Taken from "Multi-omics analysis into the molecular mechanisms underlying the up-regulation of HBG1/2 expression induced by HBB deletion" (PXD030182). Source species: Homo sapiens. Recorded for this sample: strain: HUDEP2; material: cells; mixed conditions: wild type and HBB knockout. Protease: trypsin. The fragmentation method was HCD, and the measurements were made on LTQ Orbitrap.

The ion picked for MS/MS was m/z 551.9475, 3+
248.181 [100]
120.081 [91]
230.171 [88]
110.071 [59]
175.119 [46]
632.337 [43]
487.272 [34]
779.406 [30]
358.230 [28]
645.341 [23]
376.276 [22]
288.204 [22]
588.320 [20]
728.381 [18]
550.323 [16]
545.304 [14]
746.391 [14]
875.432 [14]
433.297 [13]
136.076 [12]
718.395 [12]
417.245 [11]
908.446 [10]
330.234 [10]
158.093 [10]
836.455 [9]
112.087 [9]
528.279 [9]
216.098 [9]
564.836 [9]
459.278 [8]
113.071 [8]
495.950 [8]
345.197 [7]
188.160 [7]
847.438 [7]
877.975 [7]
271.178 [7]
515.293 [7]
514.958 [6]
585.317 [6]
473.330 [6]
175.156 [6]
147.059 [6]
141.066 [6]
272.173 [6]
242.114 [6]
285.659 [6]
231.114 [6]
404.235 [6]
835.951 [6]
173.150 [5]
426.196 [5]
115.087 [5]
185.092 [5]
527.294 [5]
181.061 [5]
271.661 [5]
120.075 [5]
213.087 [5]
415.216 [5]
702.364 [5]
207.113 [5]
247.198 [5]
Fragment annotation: imm. R-NH3 at 112.087; imm. F at 120.081; y1-NH3 at 158.093; y1 at 175.119; internal SQ at 216.098; whole tag at 230.171; y2-NH3 at 271.178; y2 at 288.204; a1 at 330.234; b1 at 358.230; y3 at 417.245; a2 at 459.278; b2 at 487.272; y4-H2O at 527.294; y4-NH3 at 528.279; y4 at 545.304; b3 at 588.320; y5 at 632.337; b4 at 645.341; a5 at 718.395; b5-H2O at 728.381; b5 at 746.391; y6 at 779.406; a6 at 847.438; b6 at 875.432; y7 at 908.446
Assignment: [TMT6plex]-QETGTEFSQELR
Posterior probability: 0.99
Elemental formula: C67[13C]4H113N18[15N]O26
Backbone bonds with an ion: 11 of 11
Protein match: IQ calmodulin-binding motif-containing protein 1 (IQCB1, Q15051)
Residues: 264-275
Measured neutral mass: 1652.821 Da